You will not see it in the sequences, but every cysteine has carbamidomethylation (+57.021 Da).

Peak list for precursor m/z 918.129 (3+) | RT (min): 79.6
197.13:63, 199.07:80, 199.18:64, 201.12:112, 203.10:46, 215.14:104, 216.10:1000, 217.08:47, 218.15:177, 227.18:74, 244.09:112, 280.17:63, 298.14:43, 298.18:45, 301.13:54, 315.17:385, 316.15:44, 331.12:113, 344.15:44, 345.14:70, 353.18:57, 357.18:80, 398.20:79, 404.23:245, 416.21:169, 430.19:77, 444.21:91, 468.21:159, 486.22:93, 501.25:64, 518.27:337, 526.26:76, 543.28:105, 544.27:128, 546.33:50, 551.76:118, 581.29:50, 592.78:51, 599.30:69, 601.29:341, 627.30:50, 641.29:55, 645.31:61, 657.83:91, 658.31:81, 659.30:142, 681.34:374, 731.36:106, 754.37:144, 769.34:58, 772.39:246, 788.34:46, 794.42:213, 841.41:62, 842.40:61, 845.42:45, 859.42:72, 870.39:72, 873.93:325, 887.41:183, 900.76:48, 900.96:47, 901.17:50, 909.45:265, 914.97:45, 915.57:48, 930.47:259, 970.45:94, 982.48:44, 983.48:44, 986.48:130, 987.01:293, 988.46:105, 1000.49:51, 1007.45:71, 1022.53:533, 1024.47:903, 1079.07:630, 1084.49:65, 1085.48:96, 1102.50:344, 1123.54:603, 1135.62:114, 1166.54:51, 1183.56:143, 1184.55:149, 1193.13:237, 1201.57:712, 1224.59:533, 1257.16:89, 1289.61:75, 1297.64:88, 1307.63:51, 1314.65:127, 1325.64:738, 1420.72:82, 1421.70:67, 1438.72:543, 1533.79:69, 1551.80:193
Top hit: SQVTQDLSENVILTTVDDLYNWAK
Match probability: 99%
Mods: none; Chemical formula: C121H190N30O43; Calculated monoisotopic mass: 2751.3603 Da; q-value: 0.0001; Source protein: NAD(P)H-quinone oxidoreductase subunit K 1 (ndhK1, P19050); Protein positions: 26-49; Species: Synechocystis sp.; Measured neutral mass: 2751.365 Da; Order not fixed by the main ion series: S1-Q2, A23-K24
Marked peaks:
ion	m/z
internal-LT-18	197.13
b(2)-17	199.07
internal-IL-28	199.18
y(2)-17	201.12
internal-TT	203.10
internal-LT	215.14
b(2)	216.10
internal-SE	217.08
y(2)	218.15
internal-IL	227.18
internal-QD	244.09
b(3)-17	298.14
internal-NW	301.13
b(3)	315.17
internal-DLS	316.15
internal-SEN	331.12
internal-DDL	344.15
internal-TQD	345.14
internal-QDL	357.18
b(4)-18	398.20
y(3)	404.23
b(4)	416.21
internal-SENV	430.19
internal-VTQD	444.21
y(4)-17	501.25
y(4)	518.27
b(5)-18	526.26
b(5)	544.27
b(6)-18	641.29
b(6)	659.30
y(5)	681.34
b(7)-18	754.37
b(7)	772.39
y(6)	794.42
b(8)-18	841.41
b(8)	859.42
y(7)	909.45
b(9)-18	970.45
y(17)-17^2	982.48
b(9)	988.46
y(8)-17	1007.45
y(8)	1024.47
b(10)-18	1084.49
b(10)-17	1085.48
b(10)	1102.50
y(9)	1123.54
b(11)-18	1183.56
b(11)-17	1184.55
b(11)	1201.57
y(10)	1224.59
y(11)-18	1307.63
b(12)	1314.65
y(11)	1325.64
y(12)-18	1420.72
y(12)-17	1421.70
y(12)	1438.72
y(13)-18	1533.79
y(13)	1551.80

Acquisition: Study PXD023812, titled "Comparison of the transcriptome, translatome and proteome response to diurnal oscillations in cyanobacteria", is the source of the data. This sample is of Synechocystis sp. PCC 6803 substr. GT-I origin. The sample: strain: PCC 6803 substrain GT-I; material: cells; medium: BG-11; setting: turbidostat photobioreactor, artificial day-night light regime, 7% CO2. The peptides result from digestion with trypsin. Spectra were recorded on Q Exactive HF using HCD fragmentation.